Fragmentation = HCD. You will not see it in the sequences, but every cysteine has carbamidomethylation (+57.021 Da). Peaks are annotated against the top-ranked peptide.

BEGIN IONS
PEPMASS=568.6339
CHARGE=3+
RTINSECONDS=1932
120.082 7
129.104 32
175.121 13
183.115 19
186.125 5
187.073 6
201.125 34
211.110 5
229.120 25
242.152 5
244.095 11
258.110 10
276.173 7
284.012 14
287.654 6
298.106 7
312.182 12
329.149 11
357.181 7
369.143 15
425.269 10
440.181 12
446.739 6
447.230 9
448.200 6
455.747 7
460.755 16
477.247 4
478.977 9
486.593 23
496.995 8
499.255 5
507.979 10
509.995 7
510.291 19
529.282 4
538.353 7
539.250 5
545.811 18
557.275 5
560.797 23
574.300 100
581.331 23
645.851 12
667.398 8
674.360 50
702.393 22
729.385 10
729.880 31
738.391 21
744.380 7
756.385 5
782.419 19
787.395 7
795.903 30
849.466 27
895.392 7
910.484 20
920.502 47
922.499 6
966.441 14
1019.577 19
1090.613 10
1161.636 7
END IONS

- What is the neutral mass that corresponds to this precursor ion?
  By the relation M = (m/z − 1.00728) × 3, M is 1702.880 Da.

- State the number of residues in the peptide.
  Residues: 16.

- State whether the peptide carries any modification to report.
  No modification to report.

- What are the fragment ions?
  120.082 -> immonium F, 175.121 -> y1, 187.073 -> int. GE, 201.125 -> a2, 211.110 -> b2-H2O, 229.120 -> b2, 242.152 -> int. AAV, 244.095 -> int. DQ, 258.110 -> int. GEA, 276.173 -> int. FK, 287.654 -> y5(2+), 329.149 -> int. GEAA, 357.181 -> b3, 460.755 -> y8(2+), 477.247 -> y4, 510.291 -> y9(2+), 545.811 -> y10(2+), 557.275 -> y5-NH3, 574.300 -> y5, 581.331 -> y11(2+), 645.851 -> y12(2+), 674.360 -> y13(2+), 702.393 -> y6, 729.385 -> y14-H2O(2+), 729.880 -> y14-NH3(2+), 738.391 -> y14(2+), 756.385 -> b15-H2O(2+), 787.395 -> y15-NH3(2+), 795.903 -> y15(2+), 849.466 -> y7, 920.502 -> y8, 1019.577 -> y9, 1090.613 -> y10, 1161.636 -> y11

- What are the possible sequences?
  LDQGEAAVAFKPTSNR
How sure: firm

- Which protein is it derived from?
  Epidermal growth factor receptor kinase substrate 8 (EPS8, Q12929), residues 504 to 519.

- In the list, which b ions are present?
  b2 and b3.

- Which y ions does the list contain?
  y1, y4, y5, y6, y7, y8, y9, y10, y11, y12, y13, y14 and y15.